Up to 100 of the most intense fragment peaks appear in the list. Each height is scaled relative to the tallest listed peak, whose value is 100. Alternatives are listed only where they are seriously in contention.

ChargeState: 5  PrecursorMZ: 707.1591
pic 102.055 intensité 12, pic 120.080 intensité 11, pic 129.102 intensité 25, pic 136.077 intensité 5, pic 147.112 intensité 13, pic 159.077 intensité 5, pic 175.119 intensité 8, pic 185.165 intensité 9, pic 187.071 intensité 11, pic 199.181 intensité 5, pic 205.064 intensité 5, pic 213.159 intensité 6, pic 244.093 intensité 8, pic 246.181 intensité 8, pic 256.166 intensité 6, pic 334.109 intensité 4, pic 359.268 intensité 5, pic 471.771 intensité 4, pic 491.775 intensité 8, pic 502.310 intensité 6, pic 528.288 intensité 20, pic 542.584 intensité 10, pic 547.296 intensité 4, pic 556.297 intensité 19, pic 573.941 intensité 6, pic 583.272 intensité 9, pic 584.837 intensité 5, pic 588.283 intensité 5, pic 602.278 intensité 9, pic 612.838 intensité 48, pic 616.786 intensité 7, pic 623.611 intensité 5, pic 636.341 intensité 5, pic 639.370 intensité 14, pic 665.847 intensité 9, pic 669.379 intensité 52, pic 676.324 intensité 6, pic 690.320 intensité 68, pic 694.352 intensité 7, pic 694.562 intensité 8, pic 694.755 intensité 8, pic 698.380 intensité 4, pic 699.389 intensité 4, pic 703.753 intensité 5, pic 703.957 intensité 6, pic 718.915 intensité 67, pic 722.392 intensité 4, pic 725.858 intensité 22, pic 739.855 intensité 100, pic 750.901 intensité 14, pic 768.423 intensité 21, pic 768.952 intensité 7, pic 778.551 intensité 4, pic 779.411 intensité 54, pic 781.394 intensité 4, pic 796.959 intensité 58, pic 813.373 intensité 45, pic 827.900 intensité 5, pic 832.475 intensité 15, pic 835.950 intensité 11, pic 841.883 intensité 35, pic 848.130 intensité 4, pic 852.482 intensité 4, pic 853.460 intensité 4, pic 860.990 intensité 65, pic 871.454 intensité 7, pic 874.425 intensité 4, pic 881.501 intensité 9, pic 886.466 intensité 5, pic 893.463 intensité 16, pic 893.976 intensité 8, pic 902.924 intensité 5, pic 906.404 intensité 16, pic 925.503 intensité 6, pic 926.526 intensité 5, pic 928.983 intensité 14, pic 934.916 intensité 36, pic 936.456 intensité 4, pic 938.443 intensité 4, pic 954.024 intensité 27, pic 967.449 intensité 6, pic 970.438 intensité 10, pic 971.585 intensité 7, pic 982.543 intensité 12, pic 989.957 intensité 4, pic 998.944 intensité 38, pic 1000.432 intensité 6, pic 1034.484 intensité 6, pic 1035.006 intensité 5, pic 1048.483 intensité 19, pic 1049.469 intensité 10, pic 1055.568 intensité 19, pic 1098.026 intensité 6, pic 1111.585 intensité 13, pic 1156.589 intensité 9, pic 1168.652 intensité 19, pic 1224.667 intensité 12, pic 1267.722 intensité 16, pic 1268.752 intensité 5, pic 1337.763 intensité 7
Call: ASRPYDVDRDGFVM(+15.99)GEGAGVVILETLEHAQKR, probability 0.99
PTMs: oxidation on M14
Elemental formula: C152H243N45O50S
Calculated mass: 3530.7576 Da
Bonds covered: 19 of 31
Neutral mass: 3530.759 Da
Peak assignments: y1 175.119, y4 502.310, y5 639.370, y7 881.501, y8 982.543, y8^2 491.775, y9 1111.585, y9^2 556.297, y10 1224.667, y10^2 612.838, y11 1337.763, y11^2 669.379, y12^2 718.915, y14^2 796.959, y15^2 832.475, y16^2 860.990, y17^2 925.503, y18^2 954.024, b2 159.077, b6 690.320, b11^2 616.786, b13^2 739.855, b14^2 813.373, b14^3 542.584, b15^2 841.883, b16^2 906.404, b17^2 934.916, b17^3 623.611, b18^2 970.438, b19^2 998.944, b20^2 1048.483, y9-H2O^2 547.296, y16-NH3^2 852.482, prec-NH3^5 703.753, int. VI-CO 185.165, int. GE 187.071, int. M(+15.99)G 205.064, int. VI 213.159, int. GEG 244.093, int. GVV 256.166, int. M(+15.99)GE 334.109, E immonium 102.055, F immonium 120.080, Y immonium 136.077, prec-NH3^5 13C 703.957

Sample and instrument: The sample was obtained from Akkermansia muciniphila ATCC BAA-835. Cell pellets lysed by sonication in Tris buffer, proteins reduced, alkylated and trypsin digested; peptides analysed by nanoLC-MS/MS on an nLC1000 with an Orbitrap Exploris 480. Conditions of this sample: strain: MucT (ATCC BAA-835); material: cells; medium: basal medium; treatment: vehicle control; time: 21 h. The proteins underwent trypsin digestion. These are HCD spectra acquired on Orbitrap Exploris 480.